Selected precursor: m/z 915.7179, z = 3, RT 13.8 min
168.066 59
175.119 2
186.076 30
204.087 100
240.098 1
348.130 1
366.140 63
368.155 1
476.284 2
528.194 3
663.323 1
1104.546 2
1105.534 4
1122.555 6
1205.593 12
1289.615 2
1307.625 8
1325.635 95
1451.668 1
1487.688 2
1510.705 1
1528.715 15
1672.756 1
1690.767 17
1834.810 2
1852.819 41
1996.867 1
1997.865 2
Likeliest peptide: EQQFN(HexNAc4Hex5)STIR
Chance of being right: 0.90
Mods: an N-glycan of composition HexNAc4Hex5 on N5
Elemental formula: C109H177N19O62
Theoretical neutral mass: 2744.1281 Da
Error: +1.4 ppm
Bonds covered: 2 of 8
Peaks accounted for: ox HexNAc-2H2O (168.07), y1 (175.12), ox HexNAc-H2O (186.08), ox HexNAc (204.09), b2-H2O (240.10), ox HexHexNAc (366.14), b3-H2O (368.16), y4 (476.28), ox Hex2HexNAc (528.19), Y1(2+) (663.32), Y0 (1122.56), Y1 (1325.64), Y2 (1528.72), Y3 (1690.77), Y4 (1852.82)

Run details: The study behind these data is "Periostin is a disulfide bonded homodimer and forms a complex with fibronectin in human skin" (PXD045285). Derived from Homo sapiens. Recorded for this sample: material: dermal fibroblasts; fraction: gel band 4; extract: silver-stained gel band, in-gel tryptic digest. The peptides result from digestion with trypsin. MS instrument: Orbitrap Eclipse | fragmentation: HCD.